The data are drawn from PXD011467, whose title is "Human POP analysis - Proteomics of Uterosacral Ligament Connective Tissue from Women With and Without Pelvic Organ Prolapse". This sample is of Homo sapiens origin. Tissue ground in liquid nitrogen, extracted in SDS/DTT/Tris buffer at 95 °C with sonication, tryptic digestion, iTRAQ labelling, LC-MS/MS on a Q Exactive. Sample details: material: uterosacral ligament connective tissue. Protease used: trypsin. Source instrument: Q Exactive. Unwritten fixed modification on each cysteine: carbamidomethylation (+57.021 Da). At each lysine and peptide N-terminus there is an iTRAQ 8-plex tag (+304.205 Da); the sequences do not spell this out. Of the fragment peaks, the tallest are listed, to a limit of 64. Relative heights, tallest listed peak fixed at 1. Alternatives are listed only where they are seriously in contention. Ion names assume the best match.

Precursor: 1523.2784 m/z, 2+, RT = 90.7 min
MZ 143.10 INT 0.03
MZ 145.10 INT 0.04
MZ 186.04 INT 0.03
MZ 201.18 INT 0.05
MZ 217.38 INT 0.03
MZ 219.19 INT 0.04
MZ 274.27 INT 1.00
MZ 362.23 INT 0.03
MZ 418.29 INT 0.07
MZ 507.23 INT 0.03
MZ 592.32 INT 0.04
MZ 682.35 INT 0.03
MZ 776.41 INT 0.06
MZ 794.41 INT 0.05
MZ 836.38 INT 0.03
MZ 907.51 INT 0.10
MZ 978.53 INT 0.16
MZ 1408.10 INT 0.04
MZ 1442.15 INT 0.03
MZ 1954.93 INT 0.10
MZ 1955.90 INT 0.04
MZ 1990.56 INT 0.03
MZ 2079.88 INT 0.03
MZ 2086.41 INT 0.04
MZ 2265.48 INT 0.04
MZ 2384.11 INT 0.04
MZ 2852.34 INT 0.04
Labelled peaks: y4 507.23, y7 +VTE 836.38, y17 1954.93, b1 +G 362.23, b3 +TE 592.32, b5 +TT 794.41, b6 +L 907.51, b7 +A 978.53, b5-18 776.41
Suggested sequence: GTETTLALPMASDLLLYDVTENSMR [good]
Modifications: only the fixed ones
Precursor error: +2.3 ppm
Backbone bonds with an ion: 8 of 24
Organism: Homo sapiens
Measured neutral mass: 3044.542 Da